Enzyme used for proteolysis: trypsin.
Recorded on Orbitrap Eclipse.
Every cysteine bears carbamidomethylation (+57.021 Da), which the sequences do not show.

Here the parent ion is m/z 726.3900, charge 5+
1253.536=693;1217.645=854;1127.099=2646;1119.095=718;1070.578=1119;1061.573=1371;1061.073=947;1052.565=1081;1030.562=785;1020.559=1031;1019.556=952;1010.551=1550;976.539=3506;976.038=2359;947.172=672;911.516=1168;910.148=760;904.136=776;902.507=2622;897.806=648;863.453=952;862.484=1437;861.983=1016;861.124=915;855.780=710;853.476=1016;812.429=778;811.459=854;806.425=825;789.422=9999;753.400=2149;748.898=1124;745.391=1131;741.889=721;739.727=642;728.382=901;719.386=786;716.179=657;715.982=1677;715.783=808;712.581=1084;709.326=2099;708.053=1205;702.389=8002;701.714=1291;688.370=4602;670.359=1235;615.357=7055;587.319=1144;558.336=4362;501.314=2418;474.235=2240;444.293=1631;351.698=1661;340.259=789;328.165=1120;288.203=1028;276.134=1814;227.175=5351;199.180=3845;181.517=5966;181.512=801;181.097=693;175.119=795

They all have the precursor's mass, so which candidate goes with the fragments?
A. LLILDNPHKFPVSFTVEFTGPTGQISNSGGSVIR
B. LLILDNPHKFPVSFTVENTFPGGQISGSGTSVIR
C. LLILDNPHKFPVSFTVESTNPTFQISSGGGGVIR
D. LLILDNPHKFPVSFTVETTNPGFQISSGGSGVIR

LLILDNPHKFPVSFTVESTNPTFQISSGGGGVIR (C). Matching the b and y ions to the spectrum gives 10 for A, 10 for B, 22 for C and 9 for D.

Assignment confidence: 99%
Peak labels:
m/z 175.119: y1
m/z 199.180: a2
m/z 227.175: b2
m/z 276.134: internal FQ
m/z 288.203: y2
m/z 340.259: b3
m/z 351.698: y8++
m/z 444.293: y4
m/z 474.235: internal PTFQ
m/z 501.314: y5
m/z 558.336: y6
m/z 587.319: internal PTFQI
m/z 615.357: y7
m/z 688.370: y14++
m/z 702.389: y8
m/z 745.391: y15++
m/z 789.422: y9
m/z 811.459: b14++
m/z 853.476: b15-NH3++
m/z 861.983: b15++
m/z 862.484: b15++ iso1
m/z 902.507: y10
m/z 911.516: b16++
m/z 947.172: b25+++
m/z 976.038: b17++
m/z 976.539: b17++ iso1
m/z 1010.551: b18-H2O++
m/z 1019.556: b18++
m/z 1030.562: y11
m/z 1061.073: b19-H2O++
m/z 1061.573: b19-NH3++
m/z 1127.099: b20++
m/z 1217.645: b22-NH3++